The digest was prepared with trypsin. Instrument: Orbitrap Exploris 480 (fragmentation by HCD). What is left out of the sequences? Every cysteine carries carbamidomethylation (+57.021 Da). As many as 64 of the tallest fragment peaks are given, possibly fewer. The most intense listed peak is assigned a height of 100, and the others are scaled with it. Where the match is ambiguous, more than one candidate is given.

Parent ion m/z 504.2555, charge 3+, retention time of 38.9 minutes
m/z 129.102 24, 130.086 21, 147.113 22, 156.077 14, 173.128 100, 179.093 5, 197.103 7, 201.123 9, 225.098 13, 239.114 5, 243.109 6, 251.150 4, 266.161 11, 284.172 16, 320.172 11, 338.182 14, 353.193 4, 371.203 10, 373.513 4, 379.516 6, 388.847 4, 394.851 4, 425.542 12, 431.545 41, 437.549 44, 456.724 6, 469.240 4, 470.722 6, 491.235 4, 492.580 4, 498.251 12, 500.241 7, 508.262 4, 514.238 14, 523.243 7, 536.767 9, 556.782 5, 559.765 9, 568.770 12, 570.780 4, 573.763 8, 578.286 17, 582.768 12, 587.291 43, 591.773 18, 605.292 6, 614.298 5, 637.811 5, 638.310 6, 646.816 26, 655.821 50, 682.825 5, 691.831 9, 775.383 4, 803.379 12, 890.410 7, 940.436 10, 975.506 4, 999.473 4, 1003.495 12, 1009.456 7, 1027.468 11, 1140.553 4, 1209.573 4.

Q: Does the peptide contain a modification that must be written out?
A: No reportable modification.

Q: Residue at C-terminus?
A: Residue: lysine (K).

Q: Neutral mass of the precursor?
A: M = (m/z − 1.00728) × 3 = 1509.745 Da.

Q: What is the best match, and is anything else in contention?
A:
#1 SLHTSRSAYHSHK | 99%

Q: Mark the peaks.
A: 129.102 -> y1-H2O, 130.086 -> y1-NH3, 147.113 -> y1, 173.128 -> a2, 197.103 -> internal-HS-CO, 201.123 -> b2, 225.098 -> internal-HS, 239.114 -> internal-HT, 251.150 -> internal-LH, 266.161 -> y2-H2O, 284.172 -> y2, 320.172 -> b3-H2O, 338.182 -> b3, 353.193 -> y3-H2O, 371.203 -> y3, 437.549 -> y11^3+, 491.235 -> y4-NH3, 498.251 -> precursor-H2O^3+, 508.262 -> y4, 536.767 -> y9^2+, 570.780 -> b10^2+, 578.286 -> y10-H2O^2+, 587.291 -> y10^2+, 605.292 -> b11-H2O^2+, 614.298 -> b11^2+, 646.816 -> y11-H2O^2+, 655.821 -> y11^2+, 682.825 -> b12^2+, 975.506 -> a9, 1003.495 -> b9, 1140.553 -> b10, 1209.573 -> b11-H2O